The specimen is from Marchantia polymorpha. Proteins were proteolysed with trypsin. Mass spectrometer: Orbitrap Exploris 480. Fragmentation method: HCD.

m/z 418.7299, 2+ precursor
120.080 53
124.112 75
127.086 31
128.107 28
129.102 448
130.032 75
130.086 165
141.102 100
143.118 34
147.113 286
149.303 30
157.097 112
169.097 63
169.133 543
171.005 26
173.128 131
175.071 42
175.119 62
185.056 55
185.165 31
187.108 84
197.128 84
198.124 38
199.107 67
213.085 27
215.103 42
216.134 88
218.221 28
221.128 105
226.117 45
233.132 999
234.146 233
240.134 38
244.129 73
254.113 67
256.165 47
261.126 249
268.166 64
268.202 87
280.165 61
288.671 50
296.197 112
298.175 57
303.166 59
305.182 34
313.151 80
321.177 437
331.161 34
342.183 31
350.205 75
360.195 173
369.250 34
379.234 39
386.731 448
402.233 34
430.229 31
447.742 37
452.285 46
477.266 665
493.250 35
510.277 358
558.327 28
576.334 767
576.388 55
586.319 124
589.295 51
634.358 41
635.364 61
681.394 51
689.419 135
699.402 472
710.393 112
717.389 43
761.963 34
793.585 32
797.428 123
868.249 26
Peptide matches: {"M(ox)LVGVSSK": "firm, 99%"}
Molecular formula: C35H65N9O12S; Mass error: -2.5 ppm; Intensity explained: 61%; Measured neutral mass: 835.445 Da; Residues whose order the peaks leave open: G4-V5
Peaks accounted for: 147.113: y(1) +K, 234.146: y(2) +S, 321.177: y(3) +S, 477.266: y(5) +GV, 576.334: y(6) +V, 288.671: y(6)++, 689.419: y(7) +L, 261.126: b(2) +M(ox)L, 360.195: b(3) +V, 129.102: y(1)-H2O, 130.086: y(1)-NH3, 216.134: y(2)-H2O, 303.166: y(3)-H2O, 402.233: y(4)-H2O, 558.327: y(6)-H2O, 197.128: b(2)-CH4SO, 296.197: b(3)-CH4SO, 342.183: b(3)-H2O, 452.285: b(5)-CH4SO, 233.132: a(2), 386.731: p-CH4SO++, 157.097: VG internal, 169.097: VS-H2O internal, 175.071: SS internal, 187.108: VS internal, 226.117: GVS-H2O internal, 244.129: GVS internal, 256.165: VGV internal, 331.161: GVSS internal, 369.250: LVGV internal